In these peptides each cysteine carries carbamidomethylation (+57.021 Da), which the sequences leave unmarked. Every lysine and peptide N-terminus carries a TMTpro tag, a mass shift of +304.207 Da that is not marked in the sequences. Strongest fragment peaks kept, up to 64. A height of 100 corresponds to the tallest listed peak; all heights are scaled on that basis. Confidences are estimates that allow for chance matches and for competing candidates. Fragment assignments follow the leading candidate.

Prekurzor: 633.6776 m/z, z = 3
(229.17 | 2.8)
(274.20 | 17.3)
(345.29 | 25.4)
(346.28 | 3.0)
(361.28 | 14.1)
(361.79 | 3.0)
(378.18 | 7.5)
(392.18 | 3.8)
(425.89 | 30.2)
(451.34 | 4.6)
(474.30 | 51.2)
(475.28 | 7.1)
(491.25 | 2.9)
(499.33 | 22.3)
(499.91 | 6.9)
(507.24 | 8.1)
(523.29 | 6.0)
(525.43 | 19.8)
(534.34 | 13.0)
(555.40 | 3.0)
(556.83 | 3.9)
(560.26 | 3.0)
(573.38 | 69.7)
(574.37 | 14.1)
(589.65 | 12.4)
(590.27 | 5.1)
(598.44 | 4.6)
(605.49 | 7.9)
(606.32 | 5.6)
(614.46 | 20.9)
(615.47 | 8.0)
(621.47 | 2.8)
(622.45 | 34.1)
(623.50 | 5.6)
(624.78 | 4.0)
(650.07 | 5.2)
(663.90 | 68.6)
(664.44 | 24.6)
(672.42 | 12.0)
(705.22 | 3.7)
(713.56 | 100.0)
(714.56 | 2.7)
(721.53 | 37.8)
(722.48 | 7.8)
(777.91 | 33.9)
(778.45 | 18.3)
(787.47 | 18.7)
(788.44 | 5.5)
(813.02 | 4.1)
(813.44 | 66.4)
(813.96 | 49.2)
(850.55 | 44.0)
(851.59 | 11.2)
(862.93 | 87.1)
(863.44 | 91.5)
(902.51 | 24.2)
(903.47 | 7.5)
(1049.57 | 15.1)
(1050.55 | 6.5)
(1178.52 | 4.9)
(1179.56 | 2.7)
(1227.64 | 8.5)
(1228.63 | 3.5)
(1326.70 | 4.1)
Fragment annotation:
274.20,y2
345.29,y3
474.30,y4
573.38,y5
672.42,y6
787.47,y7
902.51,y8
1049.57,y9
525.43,y9++
1178.52,y10
589.65,y10++
523.29,b2
622.45,b3
721.53,b4
361.28,b4++
850.55,b5
425.89,b5++
499.33,b6++
556.83,b7++
1227.64,b8
614.46,b8++
1326.70,b9
663.90,b9++
713.56,b10++
777.91,b11++
813.44,b12++
863.44,b13++
555.40,y5-H2O
475.28,y4 13C
574.37,y5 13C
623.50,b3 13C
722.48,b4 13C
788.44,y7 13C
851.59,b5 13C
903.47,y8 13C
1050.55,y9 13C
1179.56,y10 13C
1228.63,b8 13C
Hits:
#1 AFVVEFDDVVEAVR [very strong, 99%]
Monoisotopic mass: 1898.0110 Da
Precursor mass error: -0.0 ppm
Explained intensity: 76%
Backbone bonds with an ion: 12 of 13
Protein: Uncharacterized protein (KY5_5068c, A0A291QEZ5)
Protein's organism: Streptomyces formicae
Order not fixed by the main ion series: A1-F2

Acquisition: The biological material was derived from Streptomyces formicae. Sample details: material: whole-cell biomass; medium: SFM agar; time: 5 days growth. Protease for the digest: trypsin. MS/MS on Orbitrap Eclipse, fragmentation by CID. Fragment tolerance: 0.5 m/z.